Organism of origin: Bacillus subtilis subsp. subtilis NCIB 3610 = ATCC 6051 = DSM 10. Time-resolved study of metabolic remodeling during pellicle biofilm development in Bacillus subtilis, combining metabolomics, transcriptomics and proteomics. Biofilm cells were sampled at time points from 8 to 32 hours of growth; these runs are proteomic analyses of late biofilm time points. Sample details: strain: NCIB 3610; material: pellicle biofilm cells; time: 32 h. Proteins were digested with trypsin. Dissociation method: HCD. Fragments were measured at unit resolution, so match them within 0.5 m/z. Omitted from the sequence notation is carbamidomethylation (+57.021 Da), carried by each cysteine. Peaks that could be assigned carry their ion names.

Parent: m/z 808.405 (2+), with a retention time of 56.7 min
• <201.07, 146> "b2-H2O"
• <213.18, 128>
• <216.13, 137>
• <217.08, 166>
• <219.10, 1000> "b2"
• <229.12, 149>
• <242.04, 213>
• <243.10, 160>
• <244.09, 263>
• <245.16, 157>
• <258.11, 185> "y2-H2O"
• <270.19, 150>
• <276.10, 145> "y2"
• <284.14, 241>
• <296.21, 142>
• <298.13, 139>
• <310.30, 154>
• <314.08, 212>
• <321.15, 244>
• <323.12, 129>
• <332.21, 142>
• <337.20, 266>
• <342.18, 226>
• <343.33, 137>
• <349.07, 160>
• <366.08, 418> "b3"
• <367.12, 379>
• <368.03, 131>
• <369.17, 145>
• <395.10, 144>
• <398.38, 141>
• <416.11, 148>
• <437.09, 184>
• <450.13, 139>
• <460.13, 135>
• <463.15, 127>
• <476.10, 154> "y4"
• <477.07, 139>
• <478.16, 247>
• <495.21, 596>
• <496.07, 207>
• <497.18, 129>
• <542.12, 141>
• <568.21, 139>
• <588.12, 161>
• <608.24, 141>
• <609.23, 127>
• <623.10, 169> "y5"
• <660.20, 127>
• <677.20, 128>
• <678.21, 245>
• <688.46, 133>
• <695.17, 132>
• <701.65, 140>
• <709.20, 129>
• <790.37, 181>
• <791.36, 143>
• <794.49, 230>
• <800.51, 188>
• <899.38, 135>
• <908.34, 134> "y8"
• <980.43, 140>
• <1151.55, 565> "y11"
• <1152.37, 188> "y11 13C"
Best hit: AFFVGDAVADFSLEK 99%
Explained intensity: 25%; Bonds covered: 7 of 14; Measured neutral mass: 1614.795 Da